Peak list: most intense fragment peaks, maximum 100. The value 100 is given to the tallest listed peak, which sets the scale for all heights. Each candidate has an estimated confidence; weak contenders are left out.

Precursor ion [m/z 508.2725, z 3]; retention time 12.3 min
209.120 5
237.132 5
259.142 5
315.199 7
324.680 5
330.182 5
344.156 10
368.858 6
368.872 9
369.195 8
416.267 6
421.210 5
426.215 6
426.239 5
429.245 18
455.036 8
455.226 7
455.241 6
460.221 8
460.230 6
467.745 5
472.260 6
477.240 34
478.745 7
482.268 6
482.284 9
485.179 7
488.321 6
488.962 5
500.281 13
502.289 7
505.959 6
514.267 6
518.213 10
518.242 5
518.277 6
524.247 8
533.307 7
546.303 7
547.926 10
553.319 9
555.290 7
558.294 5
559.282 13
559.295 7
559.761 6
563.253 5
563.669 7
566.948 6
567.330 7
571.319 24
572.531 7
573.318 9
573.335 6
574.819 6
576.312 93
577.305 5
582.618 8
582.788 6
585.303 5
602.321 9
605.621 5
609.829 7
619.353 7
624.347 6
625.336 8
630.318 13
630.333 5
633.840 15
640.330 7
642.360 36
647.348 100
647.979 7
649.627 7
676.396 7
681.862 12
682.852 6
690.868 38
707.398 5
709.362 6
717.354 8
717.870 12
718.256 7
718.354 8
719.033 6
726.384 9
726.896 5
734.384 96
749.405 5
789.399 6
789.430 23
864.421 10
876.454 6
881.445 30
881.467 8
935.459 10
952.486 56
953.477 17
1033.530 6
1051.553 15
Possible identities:
1. AANSKVAFSAVRSTN | secure, 99%
Modified residues: none
Formula: C64H107N21O22
Error: +3.7 ppm
Intensity explained: 62%
Observed mass: 1521.796 Da
Order not fixed by the main ion series: R12-N15
Interpreted peaks:
- 477.240: y4+
- 576.312: y5+
- 647.348: y6+
- 734.384: y7+
- 881.445: y8+
- 952.486: y9+
- 1051.553: y10+
- 633.840: y12++
- 690.868: y13++
- 726.384: y14++
- 344.156: b4+
- 472.260: b5+
- 571.319: b6+
- 642.360: b7+
- 789.430: b8+
- 876.454: b9+
- 460.221: y4-NH3+
- 558.294: y5-H2O+
- 559.282: y5-NH3+
- 630.318: y6-NH3+
- 717.354: y7-NH3+
- 864.421: y8-NH3+
- 935.459: y9-NH3+
- 467.745: y9-H2O++
- 1033.530: y10-H2O+
- 681.862: y13-H2O++
- 717.870: y14-NH3++
- 455.226: b5-NH3+
- 553.319: b6-H2O+
- 624.347: b7-H2O+
- 625.336: b7-NH3+
- 429.245: int NSKV

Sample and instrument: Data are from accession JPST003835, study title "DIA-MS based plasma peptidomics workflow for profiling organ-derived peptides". The origin of the sample is Mus musculus. Experimental condition: material: hippocampus; extract: endogenous peptide extract. The samples were not digested with a protease. Data were collected on timsTOF HT.